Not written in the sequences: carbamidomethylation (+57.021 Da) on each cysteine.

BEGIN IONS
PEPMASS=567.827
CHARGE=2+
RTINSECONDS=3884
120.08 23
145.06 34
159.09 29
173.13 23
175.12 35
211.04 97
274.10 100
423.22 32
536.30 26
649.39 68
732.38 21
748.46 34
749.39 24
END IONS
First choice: SGELVLLFEK 0.99
Molecular formula: C53H87N11O16 | Theoretical neutral mass: 1133.6332 Da | Share of listed intensity explained: 58% | From protein: Transcriptional regulator, LysR family (BruAb2_0327, Q579C5) | Species: Brucella abortus | Precursor neutral mass: 1133.639 Da | Residues whose order the peaks leave open: S1-G2, F8-K10
Peaks accounted for:
  120.08 Imm-F
  145.06 b2
  274.10 b3
  423.22 y3
  536.30 y4
  649.39 y5
  748.46 y6

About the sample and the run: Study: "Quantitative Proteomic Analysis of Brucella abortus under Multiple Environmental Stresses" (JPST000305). The origin of the sample is Brucella abortus. Experimental condition: strain: 104-M; material: cells. The proteins had been digested by trypsin. The experiment used Q Exactive as its mass spectrometer.